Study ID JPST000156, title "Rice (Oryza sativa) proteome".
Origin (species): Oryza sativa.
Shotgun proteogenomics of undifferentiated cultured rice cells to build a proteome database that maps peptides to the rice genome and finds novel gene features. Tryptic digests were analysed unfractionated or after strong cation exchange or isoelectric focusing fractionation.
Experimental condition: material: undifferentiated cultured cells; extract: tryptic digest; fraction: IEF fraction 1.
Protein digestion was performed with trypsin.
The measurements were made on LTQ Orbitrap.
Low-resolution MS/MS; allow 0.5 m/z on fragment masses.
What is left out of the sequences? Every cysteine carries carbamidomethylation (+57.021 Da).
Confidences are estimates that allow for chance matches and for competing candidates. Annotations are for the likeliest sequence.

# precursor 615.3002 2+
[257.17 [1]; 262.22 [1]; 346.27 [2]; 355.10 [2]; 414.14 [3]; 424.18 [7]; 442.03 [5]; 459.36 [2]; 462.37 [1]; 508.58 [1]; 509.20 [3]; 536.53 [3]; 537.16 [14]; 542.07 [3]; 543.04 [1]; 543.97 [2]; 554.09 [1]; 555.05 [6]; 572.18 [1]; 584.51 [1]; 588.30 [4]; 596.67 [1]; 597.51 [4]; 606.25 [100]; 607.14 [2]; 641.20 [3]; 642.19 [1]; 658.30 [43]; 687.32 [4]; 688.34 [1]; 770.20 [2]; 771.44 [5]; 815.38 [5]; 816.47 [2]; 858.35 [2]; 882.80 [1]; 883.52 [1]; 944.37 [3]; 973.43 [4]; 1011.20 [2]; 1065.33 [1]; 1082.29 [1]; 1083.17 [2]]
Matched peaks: 442.03: b4-NH3+, 459.36: b4+, 606.25: p-H2O++, 658.30: y6+, 771.44: y7+, 973.43: y9+
Best match: QQDSLPVEADK
Match probability: 99%
Lower-ranked matches: n/a
Intensity explained: 62%
Neutral mass: 1228.586 Da
Residues whose order the peaks leave open: D3-S4, P6-K11